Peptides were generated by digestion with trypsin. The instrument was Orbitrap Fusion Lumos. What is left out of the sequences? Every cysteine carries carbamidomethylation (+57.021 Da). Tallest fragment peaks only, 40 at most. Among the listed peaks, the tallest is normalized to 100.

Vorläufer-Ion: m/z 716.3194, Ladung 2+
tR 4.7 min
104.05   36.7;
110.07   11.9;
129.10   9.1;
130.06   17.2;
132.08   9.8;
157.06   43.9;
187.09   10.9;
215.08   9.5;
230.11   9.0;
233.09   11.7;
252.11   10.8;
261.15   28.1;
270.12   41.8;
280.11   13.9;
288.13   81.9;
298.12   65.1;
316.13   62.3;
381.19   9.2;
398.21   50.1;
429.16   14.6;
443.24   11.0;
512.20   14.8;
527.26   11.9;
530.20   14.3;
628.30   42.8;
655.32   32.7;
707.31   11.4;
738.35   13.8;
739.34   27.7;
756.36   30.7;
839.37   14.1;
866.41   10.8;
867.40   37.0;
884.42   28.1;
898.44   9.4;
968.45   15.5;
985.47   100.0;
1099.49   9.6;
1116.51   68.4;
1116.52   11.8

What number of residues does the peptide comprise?
11 amino acid residues.

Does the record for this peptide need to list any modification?
No modifications to list.

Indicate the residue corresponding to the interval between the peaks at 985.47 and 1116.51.
With a residue mass of 131.04, methionine (M) matches the gap of 131.04.

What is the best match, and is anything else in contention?
EWMTQQTEHNK, 99%

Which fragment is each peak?
985.47: y(8) | 288.13: a(2) | 1116.51: y(9) | 298.12: b(2)-H2O | 316.13: b(2) | 398.21: y(3) | 628.30: y(5) | 867.40: y(7)-NH3 | 104.05: imm(M) | 756.36: y(6) | 261.15: y(2) | 884.42: y(7) | 739.34: y(6)-NH3 | 968.45: y(8)-NH3 | 429.16: b(3)-H2O | 530.20: b(4)-H2O | 738.35: y(6)-H2O | 527.26: y(4) | 110.07: imm(H) | 233.09: internal MT | 707.31: p-H2O^2 | 252.11: internal HN | 866.41: y(7)-H2O | 1099.49: y(9)-NH3 | 215.08: internal MT-H2O | 129.10: y(1)-H2O | 230.11: internal TQ

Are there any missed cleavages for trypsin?
The peptide contains none.